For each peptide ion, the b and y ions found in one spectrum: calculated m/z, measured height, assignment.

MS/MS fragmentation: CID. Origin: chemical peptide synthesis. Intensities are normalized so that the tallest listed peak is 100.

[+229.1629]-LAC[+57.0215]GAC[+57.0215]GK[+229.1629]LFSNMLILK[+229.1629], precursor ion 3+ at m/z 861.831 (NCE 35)
343.254	17	b1
376.276	36	y1
414.291	15	b2
489.360	49	y2
574.322	7	b3
602.444	39	y3
631.344	4	b4
638.849	48	b8 2+
695.391	35	b9 2+
702.381	11	b5
715.528	32	y4
768.925	37	b10 2+
812.441	33	b11 2+
833.031	14	y10 2+
846.568	25	y5
869.463	40	b12 2+
919.433	3	b7
934.983	86	b13 2+
941.557	7	y12 2+
960.611	17	y6
991.525	100	b14 2+
1005.586	26	y14 2+
1047.643	75	y7
1085.601	45	y15 2+
1104.609	26	b16 2+
1121.120	83	y16 2+
1194.712	24	y8
1276.691	1	b8
1307.796	11	y9
1389.775	2	b9
1536.843	2	b10

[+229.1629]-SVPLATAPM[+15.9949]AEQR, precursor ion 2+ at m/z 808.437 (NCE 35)
303.178	15	y2
317.202	32	b1
416.271	78	b2
503.257	2	y4
513.323	2	b3
600.806	3	y11 2+
626.407	14	b4
697.445	18	b5
747.345	18	y6
798.492	9	b6
818.383	5	y7
869.529	27	b7
919.430	12	y8
990.467	10	y9
1103.551	2	y10
1113.618	1	b9
1184.655	2	b10
1200.604	100	y11
1299.673	6	y12
1313.697	13	b11
1441.756	3	b12

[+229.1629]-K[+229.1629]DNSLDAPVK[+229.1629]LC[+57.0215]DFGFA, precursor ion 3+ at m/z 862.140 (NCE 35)
294.145	4	y3
351.731	34	b2 2+
408.753	29	b3 2+
441.213	3	y4
452.269	6	b4 2+
508.811	6	b5 2+
556.240	1	y5
566.324	100	b6 2+
587.428	9	b1
593.810	14	y8 2+
601.843	14	b7 2+
643.344	14	y9 2+
650.369	11	b8 2+
691.871	19	y10 2+
699.903	10	b9 2+
702.455	11	b2
716.271	23	y6
727.389	6	y11 2+
816.498	10	b3
829.355	14	y7
841.445	28	y13 2+
878.532	14	b10 2+
884.961	4	y14 2+
903.530	3	b4
935.074	10	b11 2+
941.982	1	y15 2+
999.496	3	y16 2+
1015.090	6	b12 2+
1016.614	5	b5
1072.603	9	b13 2+
1131.641	6	b6
1146.137	3	b14 2+
1174.648	11	b15 2+
1186.613	5	y8
1202.678	6	b7
1248.182	1	b16 2+
1285.681	4	y9
1382.734	12	y10
1453.771	21	y11
1568.798	8	y12
1768.914	5	y14
1882.957	5	y15

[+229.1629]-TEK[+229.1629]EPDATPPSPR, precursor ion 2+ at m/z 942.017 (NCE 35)
456.257	1	y4
460.260	4	b2
553.309	22	y5
579.824	4	b6 2+
654.357	4	y6
665.866	4	b8 2+
712.391	14	y11 2+
725.394	100	y7
776.912	5	y12 2+
806.435	2	b11 2+
817.518	12	b3
840.421	2	y8
854.962	4	b12 2+
946.561	11	b4
1066.516	5	y10
1158.641	79	b6
1229.678	6	b7
1330.725	13	b8
1423.774	5	y11
1552.817	2	y12
1611.863	2	b11
1708.916	2	b12

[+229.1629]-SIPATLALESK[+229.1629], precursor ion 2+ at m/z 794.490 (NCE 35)
317.202	24	b1
376.276	5	y1
430.286	39	b2
463.308	22	y2
527.339	1	b3
579.850	2	y9 2+
592.350	11	y3
598.376	5	b4
636.392	1	y10 2+
699.424	7	b5
705.434	11	y4
776.472	16	y5
812.508	6	b6
883.545	9	b7
889.556	7	y6
990.603	7	y7
996.629	7	b8
1061.640	4	y8
1125.672	13	b9
1158.693	100	y9
1212.704	3	b10
1271.777	6	y10

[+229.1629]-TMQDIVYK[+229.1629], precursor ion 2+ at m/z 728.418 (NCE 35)
331.218	10	b1
376.276	21	y1
462.258	8	b2
539.339	47	y2
590.317	15	b3
638.407	26	y3
705.344	100	b4
751.492	69	y4
818.428	25	b5
866.518	14	y5
917.496	35	b6
994.577	14	y6
1080.560	11	b7
1125.618	16	y7

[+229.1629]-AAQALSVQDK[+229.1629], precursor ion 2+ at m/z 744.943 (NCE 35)
301.207	18	b1
372.244	18	b2
376.276	100	y1
491.303	16	y2
500.303	40	b3
571.340	46	b4
594.843	1	y9 2+
619.361	34	y3
684.424	52	b5
718.430	21	y4
771.456	24	b6
805.462	55	y5
870.525	15	b7
918.546	33	y6
989.583	37	y7
998.583	13	b8
1113.610	84	b9
1117.641	14	y8
1188.679	21	y9

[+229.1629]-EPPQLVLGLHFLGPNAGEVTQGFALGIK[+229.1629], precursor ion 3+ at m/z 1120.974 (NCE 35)
359.213	16	b1
376.276	23	y1
456.266	21	b2
467.800	2	y7 2+
489.360	6	y2
531.829	5	y8 2+
546.381	32	y3
553.318	2	b3
582.353	2	y9 2+
631.887	3	y10 2+
657.393	65	b10 2+
659.465	24	y4
681.377	19	b4
696.408	3	y11 2+
724.919	6	y12 2+
730.502	84	y5
730.927	38	b11 2+
760.438	3	y13 2+
787.469	78	b12 2+
794.461	25	b5
815.980	66	b13 2+
817.459	9	y14 2+
864.506	8	b14 2+
865.986	12	y15 2+
877.571	14	y6
893.529	20	b6
894.496	16	y16 2+
921.527	26	b15 2+
934.592	63	y7
951.038	7	y17 2+
957.046	42	b16 2+
985.557	20	b17 2+
1006.613	21	b7
1024.573	21	y18 2+
1050.078	37	b18 2+
1062.651	24	y8
1063.635	35	b8
1093.102	30	y19 2+
1099.612	46	b19 2+
1149.644	17	y20 2+
1150.136	6	b20 2+
1163.699	37	y9
1176.719	52	b9
1178.155	11	y21 2+
1214.165	23	b21 2+
1234.697	10	y22 2+
1242.676	20	b22 2+
1262.767	30	y10
1284.231	5	y23 2+
1313.778	25	b10
1316.210	35	b23 2+
1340.773	9	y24 2+
1351.729	27	b24 2+
1391.810	5	y11
1404.802	7	y25 2+
1408.271	29	b25 2+
1436.782	17	b26 2+
1448.831	39	y12
1453.329	9	y26 2+
1460.846	14	b11
1493.324	64	b27 2+
1501.855	100	y27 2+
1519.868	13	y13
1573.930	21	b12
1630.952	17	b13
1633.911	7	y14
1728.005	1	b14
1730.964	44	y15
1787.985	47	y16
1842.047	2	b15
1901.069	16	y17
1913.085	3	b16

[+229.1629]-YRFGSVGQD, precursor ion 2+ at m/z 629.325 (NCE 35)
262.103	1	y2
319.125	2	y3
377.216	2	b4 2+
393.234	2	b1
418.193	1	y4
420.732	7	b5 2+
470.266	4	b6 2+
498.777	13	b7 2+
549.335	57	b2
562.806	100	b8 2+
696.403	1	b3
709.315	2	y7
753.424	2	b4
840.457	2	b5
865.416	5	y8
939.525	6	b6
996.546	6	b7

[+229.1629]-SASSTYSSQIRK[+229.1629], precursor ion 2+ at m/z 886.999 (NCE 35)
317.202	36	b1
376.276	84	y1
388.239	45	b2
474.295	4	y6 2+
475.271	44	b3
532.377	30	y2
555.827	10	y7 2+
562.303	41	b4
606.351	10	y8 2+
645.461	47	y3
649.867	15	y9 2+
663.351	51	b5
693.383	22	y10 2+
699.365	100	b11 2+
728.901	38	y11 2+
773.519	26	y4
826.414	62	b6
860.552	58	y5
913.446	38	b7
947.584	84	y6
1000.478	14	b8
1110.647	88	y7
1128.537	34	b9
1211.695	48	y8
1241.621	32	b10
1298.727	49	y9
1385.759	63	y10
1397.722	63	b11
1456.796	49	y11

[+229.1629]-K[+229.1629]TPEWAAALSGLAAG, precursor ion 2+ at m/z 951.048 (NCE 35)
587.428	3	b1
621.866	18	b7 2+
688.476	3	b2
713.927	27	b9 2+
757.443	16	b10 2+
785.953	42	b11 2+
842.495	72	b12 2+
878.014	100	b13 2+
913.532	27	b14 2+
914.571	33	b4
1100.651	3	b5
1171.688	4	b6
1242.725	5	b7
1313.762	6	b8
1314.669	3	y14
1426.846	5	b9
1513.878	1	b10